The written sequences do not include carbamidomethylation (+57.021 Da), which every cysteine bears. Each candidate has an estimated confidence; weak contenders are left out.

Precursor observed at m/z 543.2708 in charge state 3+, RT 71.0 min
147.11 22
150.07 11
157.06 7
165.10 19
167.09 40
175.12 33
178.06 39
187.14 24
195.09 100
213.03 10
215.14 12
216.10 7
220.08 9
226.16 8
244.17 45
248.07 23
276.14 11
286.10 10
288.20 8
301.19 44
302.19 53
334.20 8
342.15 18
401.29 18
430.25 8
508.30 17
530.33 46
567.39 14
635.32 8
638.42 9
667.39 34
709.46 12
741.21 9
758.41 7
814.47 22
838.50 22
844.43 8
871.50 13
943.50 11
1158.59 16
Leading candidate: GHFQNTEFHELIR, probability 99%
Mods: none
Molecular formula: C73H106N22O21
Theoretical neutral mass: 1626.7903 Da
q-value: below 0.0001
Order not shown by the fragments: G1-H2, N5-T6, E7-F8
Ion assignments: 175.12 y1; 288.20 y2; 401.29 y3; 530.33 y4; 667.39 y5; 334.20 y5++; 943.50 y7; 1158.59 y9; 195.09 b2; 342.15 b3; 635.32 y10-NH3++; 167.09 a2; 216.10 int. NT; 276.14 int. FQ
Further peaks fit a co-eluting peptide: SCEAAPLLPK (2+, m/z 543.29): 147.11 y1; 244.17 y2; 248.07 b2; 567.39 y5; 638.42 y6; 709.46 y7; 838.50 y8

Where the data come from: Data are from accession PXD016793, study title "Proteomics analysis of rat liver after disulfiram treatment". In terms of species, the sample is from Rattus norvegicus. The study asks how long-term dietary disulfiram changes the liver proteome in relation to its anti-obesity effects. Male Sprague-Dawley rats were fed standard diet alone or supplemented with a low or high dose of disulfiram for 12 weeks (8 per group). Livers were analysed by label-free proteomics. Experimental condition: strain: Sprague-Dawley; material: liver; treatment: none (standard diet alone); dose: 0 mg/kg body weight; medium: standard diet; time: 12 weeks. The enzyme used for digestion was trypsin. MS instrument: Q Exactive | fragmentation: HCD.